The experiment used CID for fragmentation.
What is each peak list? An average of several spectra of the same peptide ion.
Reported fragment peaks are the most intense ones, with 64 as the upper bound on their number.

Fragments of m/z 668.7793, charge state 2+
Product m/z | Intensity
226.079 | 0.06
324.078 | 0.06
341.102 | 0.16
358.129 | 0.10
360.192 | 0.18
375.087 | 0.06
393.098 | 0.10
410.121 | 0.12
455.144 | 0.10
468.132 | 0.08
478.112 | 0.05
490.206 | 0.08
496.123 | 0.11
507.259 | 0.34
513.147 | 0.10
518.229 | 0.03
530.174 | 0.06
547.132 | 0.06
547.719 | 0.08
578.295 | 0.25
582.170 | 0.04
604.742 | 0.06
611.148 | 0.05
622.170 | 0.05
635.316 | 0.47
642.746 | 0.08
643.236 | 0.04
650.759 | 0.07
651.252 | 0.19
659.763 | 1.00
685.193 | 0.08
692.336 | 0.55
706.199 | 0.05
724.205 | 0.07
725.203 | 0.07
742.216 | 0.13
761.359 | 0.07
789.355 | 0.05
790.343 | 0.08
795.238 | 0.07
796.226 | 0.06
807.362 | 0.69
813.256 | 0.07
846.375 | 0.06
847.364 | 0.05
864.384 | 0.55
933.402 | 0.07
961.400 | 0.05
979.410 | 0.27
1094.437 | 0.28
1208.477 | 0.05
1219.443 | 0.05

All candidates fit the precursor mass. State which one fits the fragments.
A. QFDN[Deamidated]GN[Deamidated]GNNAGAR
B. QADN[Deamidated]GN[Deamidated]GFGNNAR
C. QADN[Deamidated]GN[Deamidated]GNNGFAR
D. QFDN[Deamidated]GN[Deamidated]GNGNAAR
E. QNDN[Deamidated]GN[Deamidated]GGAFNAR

The answer is QNDN[Deamidated]GN[Deamidated]GGAFNAR, option E. Matched b and y fragment ions: 2 for A, 3 for B, 2 for C, 2 for D and 15 for E.

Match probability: 0.99
Assigned peaks: 226.079 (b2-NH3) | 341.102 (b3-NH3) | 358.129 (b3) | 360.192 (y3) | 455.144 (b4-H2O) | 490.206 (y10++) | 507.259 (y4) | 513.147 (b5-NH3) | 530.174 (b5) | 547.719 (y11++) | 578.295 (y5) | 604.742 (y12++) | 635.316 (y6) | 659.763 (prec-H2O++) | 685.193 (b7-NH3) | 692.336 (y7) | 742.216 (b8-NH3) | 790.343 (y8-NH3) | 807.362 (y8) | 813.256 (b9-NH3) | 847.364 (y9-NH3) | 864.384 (y9) | 979.410 (y10) | 1094.437 (y11) | 1208.477 (y12)